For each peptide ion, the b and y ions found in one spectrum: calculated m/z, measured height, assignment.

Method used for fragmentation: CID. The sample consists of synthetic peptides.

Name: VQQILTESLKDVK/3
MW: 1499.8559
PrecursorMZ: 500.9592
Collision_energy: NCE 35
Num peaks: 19
147.113 1 y1
228.134 26 b2
246.181 45 y2
345.213 1 y6(2+)
356.193 6 b3
409.735 1 y7(2+)
460.258 5 y8(2+)
469.277 5 b4
489.303 5 y4
516.800 6 y9(2+)
573.342 31 y10(2+)
582.361 3 b5
628.348 66 b11(2+)
637.372 100 y11(2+)
683.409 2 b6
701.401 21 y12(2+)
919.509 1 y8
1012.567 1 b9
1032.594 1 y9

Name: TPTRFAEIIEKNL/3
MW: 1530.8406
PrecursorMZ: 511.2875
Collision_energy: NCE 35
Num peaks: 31
199.108 8 b2
228.632 3 b4(2+)
246.145 5 y2
300.155 3 b3
302.166 3 b5(2+)
308.687 32 y5(2+)
337.685 13 b6(2+)
365.229 20 y6(2+)
374.240 15 y3
402.206 42 b7(2+)
429.750 4 y7(2+)
456.257 6 b4
458.748 74 b8(2+)
465.269 2 y8(2+)
503.282 73 y4
515.290 2 b9(2+)
579.811 17 b10(2+)
603.325 3 b5
616.366 96 y5
616.854 31 y10(2+)
643.859 20 b11(2+)
667.377 25 y11(2+)
674.362 12 b6
700.880 100 b12(2+)
715.904 17 y12(2+)
729.451 21 y6
803.405 53 b7
858.493 6 y7
916.489 42 b8
1029.573 4 b9
1158.615 4 b10

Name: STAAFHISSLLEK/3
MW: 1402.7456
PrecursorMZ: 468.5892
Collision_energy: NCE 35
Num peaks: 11
189.087 7 b2
331.161 1 b4
395.239 3 y7(2+)
451.722 2 b9(2+)
537.303 5 y9(2+)
572.822 9 y10(2+)
589.356 5 y5
608.340 100 y11(2+)
658.864 2 y12(2+)
676.388 9 y6
789.472 3 y7

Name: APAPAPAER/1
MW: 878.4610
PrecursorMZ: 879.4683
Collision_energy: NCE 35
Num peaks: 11
304.162 1 y2
337.187 18 b4
408.224 19 b5
472.251 28 y4
505.277 5 b6
543.289 6 y5
576.314 5 b7
640.341 100 y6
705.357 41 b8
711.378 65 y7
808.431 8 y8

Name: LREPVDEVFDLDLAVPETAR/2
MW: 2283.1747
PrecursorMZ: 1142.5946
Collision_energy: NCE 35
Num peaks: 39
347.204 2 y3
399.235 4 b3
496.288 3 b4
573.299 19 y5
595.356 4 b5
600.798 2 b10(2+)
672.367 8 y6
673.851 3 y12(2+)
710.383 87 b6
714.854 1 b12(2+)
743.405 5 y7
771.396 1 b13(2+)
806.914 2 b14(2+)
839.426 8 b7
845.420 1 y15(2+)
856.489 100 y8
894.954 2 y16(2+)
938.494 4 b8
943.481 2 y17(2+)
969.496 3 b17(2+)
971.516 6 y9
1008.002 5 y18(2+)
1020.020 4 b18(2+)
1055.539 2 b19(2+)
1084.600 78 y10
1085.563 46 b9
1199.627 6 y11
1200.589 69 b10
1313.674 2 b11
1346.695 6 y12
1428.701 59 b12
1445.763 9 y13
1541.785 2 b13
1574.806 58 y14
1612.822 3 b14
1689.833 2 y15
1711.890 14 b15
1885.954 7 y17
1937.985 5 b17

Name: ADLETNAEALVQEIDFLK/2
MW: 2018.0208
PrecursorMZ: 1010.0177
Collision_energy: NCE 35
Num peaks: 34
407.265 12 y3
429.198 7 b4
522.292 32 y4
530.246 5 b5
552.819 2 y9(2+)
588.337 4 y10(2+)
635.376 16 y5
644.289 5 b6
652.858 7 y11(2+)
688.377 5 y12(2+)
715.326 19 b7
764.419 37 y6
795.922 7 y14(2+)
844.368 18 b8
860.444 11 y15(2+)
892.477 98 y7
915.405 35 b9
916.986 14 y16(2+)
974.499 12 y17(2+)
991.546 100 y8
1028.490 16 b10
1104.630 53 y9
1127.558 40 b11
1175.667 65 y10
1255.616 12 b12
1304.710 49 y11
1375.747 19 y12
1384.659 9 b13
1489.790 18 y13
1497.743 18 b14
1590.837 14 y14
1612.770 7 b15
1759.839 7 b16
1872.923 7 b17

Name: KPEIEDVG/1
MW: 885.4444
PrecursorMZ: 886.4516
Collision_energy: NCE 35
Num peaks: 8
355.198 2 b3
468.282 7 b4
532.261 2 y5
597.324 12 b5
661.304 1 y6
712.351 37 b6
758.357 8 y7
811.420 100 b7

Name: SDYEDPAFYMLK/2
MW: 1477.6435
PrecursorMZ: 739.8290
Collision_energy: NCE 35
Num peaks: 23
260.197 1 y2
366.130 10 b3
391.237 14 y3
435.233 4 y7(2+)
492.747 2 y8(2+)
495.172 14 b4
554.301 31 y4
557.268 1 y9(2+)
610.199 48 b5
638.800 75 y10(2+)
696.313 5 y11(2+)
701.369 36 y5
707.252 13 b6
772.406 7 y6
778.289 15 b7
869.459 100 y7
925.357 23 b8
984.486 68 y8
1088.421 21 b9
1113.529 30 y9
1219.461 6 b10
1276.592 12 y10
1332.545 11 b11

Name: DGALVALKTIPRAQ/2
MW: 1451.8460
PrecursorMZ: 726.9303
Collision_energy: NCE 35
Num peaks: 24
244.093 15 b3
357.177 16 b4
407.251 1 y7(2+)
456.245 10 b5
463.793 3 y8(2+)
471.267 3 y4
499.311 15 y9(2+)
527.282 24 b6
548.846 25 y10(2+)
584.352 58 y5
605.388 11 y11(2+)
618.377 2 b12(2+)
640.366 24 b7
653.896 3 b13(2+)
669.417 68 y13(2+)
685.399 100 y6
768.461 4 b8
813.494 78 y7
869.509 27 b9
926.578 51 y8
997.615 79 y9
1079.646 2 b11
1096.684 16 y10
1209.768 1 y11

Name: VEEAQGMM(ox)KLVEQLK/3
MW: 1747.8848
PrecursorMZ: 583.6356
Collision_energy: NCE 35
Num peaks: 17
229.118 10 b2
358.161 2 b3
429.198 3 b4
502.794 1 y8(2+)
510.728 2 b9(2+)
517.298 5 y4
557.257 2 b5
567.270 6 b10(2+)
568.314 3 y9(2+)
596.825 8 y10(2+)
616.366 7 y5
660.854 7 y11(2+)
696.373 17 y12(2+)
729.451 4 y6
760.894 100 y13(2+)
801.897 2 b14(2+)
825.415 16 y14(2+)

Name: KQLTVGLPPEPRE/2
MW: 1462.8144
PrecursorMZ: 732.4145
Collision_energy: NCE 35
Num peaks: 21
257.161 2 b2
370.245 4 b3
370.737 2 b7(2+)
401.214 39 y3
467.790 1 b9(2+)
471.293 3 b4
530.257 2 y4
570.361 13 b5
604.338 2 y11(2+)
627.310 11 y5
658.888 24 b12(2+)
668.367 19 y12(2+)
724.362 100 y6
740.466 25 b7
837.519 11 b8
894.468 47 y8
993.536 12 y9
1063.615 35 b10
1094.584 15 y10
1207.668 15 y11
1335.727 6 y12

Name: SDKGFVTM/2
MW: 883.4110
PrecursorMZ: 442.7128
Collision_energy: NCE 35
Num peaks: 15
150.058 40 y1
203.066 6 b2
251.106 75 y2
331.161 4 b3
341.683 3 y6(2+)
350.174 17 y3
368.187 17 b7(2+)
388.183 2 b4
399.197 3 y7(2+)
497.243 2 y4
535.251 21 b5
554.264 4 y5
634.320 100 b6
682.359 12 y6
735.367 98 b7

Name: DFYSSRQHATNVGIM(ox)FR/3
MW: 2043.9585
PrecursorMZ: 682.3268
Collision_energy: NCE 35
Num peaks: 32
235.115 22 y3(2+)
263.103 10 b2
322.187 3 y2
426.166 6 b3
469.223 8 y3
477.247 2 y8(2+)
511.228 40 b8(2+)
513.198 3 b4
546.747 49 b9(2+)
581.295 10 y10(2+)
582.307 14 y4
597.270 25 b10(2+)
639.328 100 y5
645.325 40 y11(2+)
654.292 40 b11(2+)
703.826 46 b12(2+)
723.375 11 y12(2+)
732.337 21 b13(2+)
738.397 24 y6
756.331 8 b6
766.891 24 y13(2+)
788.879 16 b14(2+)
810.407 71 y14(2+)
852.440 36 y7
862.396 5 b15(2+)
884.390 32 b7
891.939 79 y15(2+)
935.931 3 b16(2+)
953.487 56 y8
1021.449 21 b8
1024.524 21 y9
1092.486 5 b9

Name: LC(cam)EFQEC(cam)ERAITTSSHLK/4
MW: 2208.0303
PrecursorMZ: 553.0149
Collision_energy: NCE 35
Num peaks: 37
199.132 2 y3(2+)
242.648 2 y4(2+)
258.477 2 y7(3+)
260.197 4 y2
274.122 28 b2
286.164 2 y5(2+)
336.687 8 y6(2+)
387.211 17 y7(2+)
397.256 4 y3
403.165 9 b3
443.753 4 y8(2+)
468.242 11 y12(3+)
479.272 4 y9(2+)
484.288 11 y4
511.256 6 y13(3+)
557.322 4 y10(2+)
571.320 32 y5
602.965 32 y15(3+)
621.844 17 y11(2+)
626.758 9 b9(2+)
645.979 100 y16(3+)
650.621 8 b16(3+)
662.276 45 b10(2+)
672.367 32 y6
678.292 11 b5
688.316 6 b17(3+)
699.323 74 y17(3+)
701.859 34 y12(2+)
718.818 19 b11(2+)
766.380 30 y13(2+)
769.342 8 b12(2+)
773.415 38 y7
807.334 2 b6
830.410 11 y14(2+)
886.499 6 y8
903.944 9 y15(2+)
1031.970 6 b17(2+)